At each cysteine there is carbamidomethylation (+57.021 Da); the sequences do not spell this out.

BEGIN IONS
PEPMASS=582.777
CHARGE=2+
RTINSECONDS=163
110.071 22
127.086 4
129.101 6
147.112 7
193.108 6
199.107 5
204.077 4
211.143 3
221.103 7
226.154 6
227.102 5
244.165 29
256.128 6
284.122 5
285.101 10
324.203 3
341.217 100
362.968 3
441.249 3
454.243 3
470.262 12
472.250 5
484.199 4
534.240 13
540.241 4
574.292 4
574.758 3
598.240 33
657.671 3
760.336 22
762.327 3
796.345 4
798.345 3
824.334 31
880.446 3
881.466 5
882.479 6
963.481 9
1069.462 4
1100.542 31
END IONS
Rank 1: HM[Oxidation]QANPEPPK
Conf.: 0.99
Modifications: oxidation on M2
Chemical formula: C49H77N15O16S
Calculated monoisotopic mass: 1163.5393 Da
Matched intensity: 72%
Bond coverage: 7 of 9
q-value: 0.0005
Measured neutral mass: 1163.539 Da
Matched peaks: immonium H (110.07); y1-H2O (129.10); y1 (147.11); int. PE-CO (199.11); b2-CH4SO (221.10); y2-H2O (226.15); int. PE (227.10); y2 (244.17); b2 (285.10); y3 (341.22); y4 (470.26); b4 (484.20); b5-CH4SO (534.24); b5 (598.24); b7-CH4SO (760.34); b7 (824.33); y8 (880.45)

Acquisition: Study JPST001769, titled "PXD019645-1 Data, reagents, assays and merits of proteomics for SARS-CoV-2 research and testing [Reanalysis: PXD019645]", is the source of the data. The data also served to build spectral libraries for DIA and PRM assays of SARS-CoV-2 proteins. The enzyme used for digestion was trypsin. Acquisition instrument: Orbitrap Fusion Lumos.